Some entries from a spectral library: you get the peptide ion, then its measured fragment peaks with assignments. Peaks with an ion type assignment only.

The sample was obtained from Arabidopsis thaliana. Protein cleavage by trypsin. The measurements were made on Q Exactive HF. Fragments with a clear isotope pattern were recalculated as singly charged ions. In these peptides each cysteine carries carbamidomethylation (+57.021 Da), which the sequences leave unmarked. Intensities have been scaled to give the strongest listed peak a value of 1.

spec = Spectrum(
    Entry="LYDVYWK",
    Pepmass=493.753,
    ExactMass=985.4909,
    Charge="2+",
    mz_array=[86.097, 136.076, 249.160, 710.350, 72.081, 333.191, 873.413, 378.165, 147.113, 496.255, 159.091, 277.154, 595.327, 129.102, 392.184, 84.081, 130.087, 564.244],
    intensity_array=[1.00, 0.61, 0.53, 0.38, 0.30, 0.26, 0.17, 0.15, 0.14, 0.14, 0.11, 0.08, 0.07, 0.07, 0.05, 0.04, 0.04, 0.03],
    annotation=["imm(L/I)", "imm(Y)", "a2", "y5", "imm(V)", "y2", "y6", "internal-YDV", "y1", "y3", "imm(W)", "b2", "y4", "y1-H2O", "b3", "imm(K-NH3)", "y1-NH3", "internal-DVYW"]
)
How sure: 99%

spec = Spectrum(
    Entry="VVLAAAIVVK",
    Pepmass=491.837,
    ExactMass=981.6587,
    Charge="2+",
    mz_array=[171.149, 199.144, 784.529, 72.081, 86.097, 671.445, 600.409, 327.202, 185.129, 157.134, 345.250, 312.227, 185.165, 256.166, 147.113, 246.181, 213.159, 529.372, 355.233, 284.197, 525.342, 458.334, 129.102, 883.598, 383.266, 638.422, 84.081, 130.086, 454.301, 214.119],
    intensity_array=[1.00, 0.67, 0.53, 0.47, 0.38, 0.32, 0.21, 0.14, 0.12, 0.10, 0.09, 0.08, 0.07, 0.06, 0.05, 0.05, 0.05, 0.05, 0.05, 0.04, 0.04, 0.04, 0.04, 0.04, 0.02, 0.02, 0.02, 0.02, 0.02, 0.02],
    annotation=["a2", "b2", "y8", "imm(V)", "imm(L/I)", "y7", "y6", "internal-LAAA", "internal-LA", "internal-LA-CO", "y3", "b3", "internal-VL-CO", "internal-LAA", "y1", "y2", "internal-VL", "y5", "internal-VLAA", "internal-VLA", "b6", "y4", "y1-H2O", "y9", "b4", "b7", "imm(K-NH3)", "y1-NH3", "b5", "internal-AAA"]
)
How sure: 99%

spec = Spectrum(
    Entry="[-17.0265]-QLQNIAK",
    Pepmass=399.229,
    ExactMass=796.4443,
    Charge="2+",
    mz_array=[86.097, 197.128, 218.150, 147.113, 445.277, 101.071, 225.123, 129.102, 84.045, 353.181, 556.310, 130.086, 84.081, 200.140, 331.235, 573.338, 228.135, 201.124, 243.109, 242.149, 467.222, 299.170, 287.171, 428.247, 207.113, 101.108, 439.229, 450.194, 87.056, 325.186, 185.128, 157.133],
    intensity_array=[1.00, 0.86, 0.62, 0.46, 0.35, 0.32, 0.26, 0.24, 0.23, 0.22, 0.19, 0.17, 0.16, 0.12, 0.12, 0.10, 0.10, 0.08, 0.07, 0.06, 0.05, 0.05, 0.05, 0.03, 0.02, 0.02, 0.02, 0.02, 0.02, 0.02, 0.02, 0.01],
    annotation=["imm(L/I)", "a2", "y2", "y1", "y4", "imm(Q)", "b2", "y1-H2O", "a1", "b3", "y5-NH3", "y1-NH3", "imm(K-NH3)", "y2-H2O", "y3", "y5", "internal-NI", "y2-NH3", "internal-QN", "internal-LQ", "b4", "internal-NIA", "y5^2+", "y4-NH3", "b2-H2O", "imm(K)", "a4", "b4-NH3", "imm(N)", "a3", "internal-IA", "internal-IA-CO"]
)
How sure: 98%

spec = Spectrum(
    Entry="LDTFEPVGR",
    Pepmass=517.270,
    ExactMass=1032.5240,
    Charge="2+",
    mz_array=[86.097, 428.262, 557.305, 72.081, 229.118, 704.373, 120.081, 805.421, 201.123, 175.119, 920.444, 221.128, 902.437, 330.166, 249.124, 312.155, 84.045, 74.061, 102.056, 217.082, 232.140, 158.092, 197.129, 189.087, 394.209, 539.297, 88.040, 411.234, 169.133, 231.113, 378.167],
    intensity_array=[1.00, 0.45, 0.22, 0.20, 0.18, 0.17, 0.17, 0.17, 0.16, 0.13, 0.11, 0.10, 0.09, 0.07, 0.07, 0.06, 0.06, 0.05, 0.04, 0.04, 0.04, 0.04, 0.03, 0.03, 0.03, 0.03, 0.03, 0.02, 0.02, 0.02, 0.02],
    annotation=["imm(L/I)", "y4", "y5", "imm(V)", "b2", "y6", "imm(F)", "y7", "a2", "y1", "y8", "internal-TF-CO", "y8-H2O", "b3", "internal-TF", "b3-H2O", "imm(E-H2O)", "imm(T)", "imm(E)", "internal-DT", "y2", "y1-NH3", "internal-PV", "internal-DT-CO", "y7-H2O^2+", "y5-H2O", "imm(D)", "y4-NH3", "internal-PV-CO", "internal-TF-H2O", "internal-TFE"]
)
How sure: 99%